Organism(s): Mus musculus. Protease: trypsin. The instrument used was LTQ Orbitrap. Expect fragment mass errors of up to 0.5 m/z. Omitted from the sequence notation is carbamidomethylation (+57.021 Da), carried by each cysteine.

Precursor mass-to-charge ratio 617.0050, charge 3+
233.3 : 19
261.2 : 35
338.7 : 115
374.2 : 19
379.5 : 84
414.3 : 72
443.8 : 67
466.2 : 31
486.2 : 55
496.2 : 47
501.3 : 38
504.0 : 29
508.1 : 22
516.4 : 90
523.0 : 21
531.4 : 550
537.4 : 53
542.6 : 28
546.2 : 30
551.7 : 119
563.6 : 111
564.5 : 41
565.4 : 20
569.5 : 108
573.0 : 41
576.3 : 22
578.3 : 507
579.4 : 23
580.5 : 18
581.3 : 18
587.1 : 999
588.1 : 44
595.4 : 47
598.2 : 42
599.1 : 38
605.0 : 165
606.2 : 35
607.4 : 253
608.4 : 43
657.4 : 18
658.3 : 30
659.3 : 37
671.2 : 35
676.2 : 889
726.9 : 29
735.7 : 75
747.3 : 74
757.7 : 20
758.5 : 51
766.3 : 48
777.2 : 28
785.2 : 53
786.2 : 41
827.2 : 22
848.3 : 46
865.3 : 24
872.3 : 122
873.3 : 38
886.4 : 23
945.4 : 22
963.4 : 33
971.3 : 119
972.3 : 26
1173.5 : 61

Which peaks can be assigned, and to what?
261.2: y2-NH3, 338.7: y6(2+), 379.5: b7(2+) or y3, 443.8: b8(2+), 501.3: b9(2+), 508.1: y4, 551.7: b10(2+), 578.3: b11-H2O(2+), 587.1: b11(2+), 658.3: y6-H2O, 676.2: y6, 747.3: y7, 758.5: b7, 848.3: y8, 886.4: b8, 963.4: y9

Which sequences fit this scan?
QR[Label:13C(6)]PASLVQDTAPAETPR[Label:13C(6)]
Conf.: 99%

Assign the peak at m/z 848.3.
m/z 848.3 = y8; the last 8 residues (TAPAETPR), charge 1+.

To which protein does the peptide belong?
Heme oxygenase 1 (Hmox1, P14901), residues 238 to 254.

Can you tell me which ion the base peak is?
m/z 587.1 is assigned as b11(2+), that is, the first 11 residues (QRPASLVQDTA), charge 2+.